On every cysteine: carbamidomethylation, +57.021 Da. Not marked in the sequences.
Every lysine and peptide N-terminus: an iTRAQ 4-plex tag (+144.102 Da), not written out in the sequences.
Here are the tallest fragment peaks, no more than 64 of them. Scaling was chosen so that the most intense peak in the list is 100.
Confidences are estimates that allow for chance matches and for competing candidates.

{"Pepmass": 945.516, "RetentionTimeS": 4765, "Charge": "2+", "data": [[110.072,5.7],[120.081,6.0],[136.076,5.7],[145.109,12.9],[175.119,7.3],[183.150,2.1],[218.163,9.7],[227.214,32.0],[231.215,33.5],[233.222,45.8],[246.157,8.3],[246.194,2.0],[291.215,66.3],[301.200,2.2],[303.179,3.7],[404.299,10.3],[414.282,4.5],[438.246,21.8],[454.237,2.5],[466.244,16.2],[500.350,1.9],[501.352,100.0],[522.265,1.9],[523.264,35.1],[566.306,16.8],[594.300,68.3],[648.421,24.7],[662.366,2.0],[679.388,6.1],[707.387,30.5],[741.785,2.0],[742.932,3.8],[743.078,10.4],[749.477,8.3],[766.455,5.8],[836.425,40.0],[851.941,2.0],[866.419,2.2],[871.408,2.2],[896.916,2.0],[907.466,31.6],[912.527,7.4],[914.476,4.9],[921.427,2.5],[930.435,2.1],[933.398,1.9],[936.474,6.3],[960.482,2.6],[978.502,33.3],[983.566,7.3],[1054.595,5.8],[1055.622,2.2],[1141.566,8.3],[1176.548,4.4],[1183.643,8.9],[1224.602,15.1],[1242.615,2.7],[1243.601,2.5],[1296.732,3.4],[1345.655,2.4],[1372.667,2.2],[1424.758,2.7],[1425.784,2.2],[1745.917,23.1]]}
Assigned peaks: 291.22 is y1 +K, 404.30 is y2 +I, 501.35 is y3 +P, 648.42 is y4 +F, 912.53 is y6 +YT, 983.57 is y7 +A, 1183.64 is y9 +EA, 1296.73 is y10 +I, 246.16 is b1 +T, 303.18 is b2 +G, 466.24 is b3 +Y, 523.26 is b4 +G, 594.30 is b5 +A, 707.39 is b6 +I, 836.43 is b7 +E, 907.47 is b8 +A, 978.50 is b9 +A, 1141.57 is b10 +Y, 1242.62 is b11 +T, 1224.60 is b11-H2O, 218.16 is a1, 438.25 is a3, 566.31 is a5, 679.39 is a6, 120.08 is imm(F), 136.08 is imm(Y), 145.11 is tag ion
Top candidate: TGYGAIEAAYTFPIK
Estimated probability: 0.99
Calculated monoisotopic mass: 1889.0178 Da
Share of listed intensity explained: 71%
Backbone bonds with an ion: 14 of 14
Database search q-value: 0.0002
Measured neutral mass: 1889.017 Da
Order taken from the database: none

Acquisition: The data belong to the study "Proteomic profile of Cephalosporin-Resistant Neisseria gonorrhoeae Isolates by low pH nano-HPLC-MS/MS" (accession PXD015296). The sample under study is from Neisseria gonorrhoeae. Sample details: material: cells; medium: GC agar; time: 20 h growth; extract: whole-cell lysate, tryptic peptides; itraq channels: reference strain ATCC 49226 (114) and three cephalosporin-resistant clinical isolates (115, 116, 117). Cleavage enzyme: trypsin. MS used: Q Exactive.